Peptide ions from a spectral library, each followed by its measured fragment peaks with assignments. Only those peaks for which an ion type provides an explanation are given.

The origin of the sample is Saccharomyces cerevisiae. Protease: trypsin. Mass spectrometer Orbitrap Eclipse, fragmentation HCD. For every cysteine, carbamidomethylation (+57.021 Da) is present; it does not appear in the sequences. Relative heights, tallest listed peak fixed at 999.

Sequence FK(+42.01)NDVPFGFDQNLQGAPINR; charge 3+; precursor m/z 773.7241
175.1191 <433> [y(1)];
318.1814 <432> [b(2)];
482.2726 <139> [y(4)-NH3];
499.2994 <925> [y(4)];
547.2519 <414> [b(4)];
564.2458 <249> [int. PFGFD];
570.3365 <164> [y(5)];
618.3243 <201> [a(5)];
627.3582 <999> [y(6)];
646.3167 <285> [b(5)];
692.3019 <160> [int. PFGFDQ];
755.4164 <804> [y(7)];
868.5014 <292> [y(8)];
947.4619 <229> [b(8)];
982.5451 <177> [y(9)]
Confidence: high

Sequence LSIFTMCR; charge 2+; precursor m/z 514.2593
120.0810 <89> [immonium F];
173.1290 <215> [a(2)];
175.1195 <86> [y(1)];
183.1134 <44> [b(2)-H2O];
201.1239 <195> [b(2)];
233.1657 <86> [int. IF-CO];
261.1603 <37> [int. IF];
284.1255 <378> [y(4)^2];
296.1982 <115> [b(3)-H2O];
318.1241 <50> [y(2)-NH3];
335.1507 <39> [y(2)];
405.1931 <35> [y(6)-H2O^2];
449.1648 <30> [y(3)-NH3];
466.1914 <129> [y(3)];
550.2132 <25> [y(4)-NH3];
567.2393 <526> [y(4)];
696.2967 <60> [y(5)-H2O];
714.3077 <999> [y(5)];
827.3918 <395> [y(6)];
896.4134 <40> [y(7)-H2O];
914.4236 <405> [y(7)]
Confidence: very high

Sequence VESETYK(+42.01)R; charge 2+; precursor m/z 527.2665
102.0551 <48> [immonium E];
126.0915 <95> [immonium K(ac)-NH3];
136.0759 <16> [immonium Y];
158.0928 <15> [y(1)-NH3];
175.1195 <116> [y(1)];
189.0874 <36> [int. ES-CO];
199.0718 <21> [int. ES-H2O];
201.1238 <485> [a(2)];
217.0828 <44> [int. ES];
229.1191 <258> [b(2)];
298.1410 <22> [b(3)-H2O];
300.1194 <13> [int. SET-H2O];
305.1734 <10> [y(4)^2];
316.1515 <25> [b(3)];
318.1300 <11> [int. SET];
328.1989 <45> [y(2)-NH3];
345.2253 <64> [y(2)];
404.2049 <20> [y(6)-H2O^2];
491.2627 <29> [y(3)-NH3];
508.2886 <130> [y(3)];
609.3365 <282> [y(4)];
720.3689 <27> [y(5)-H2O];
738.3790 <112> [y(5)];
807.4012 <55> [y(6)-H2O];
825.4109 <999> [y(6)];
936.4429 <80> [y(7)-H2O];
954.4533 <241> [y(7)]
Confidence: very high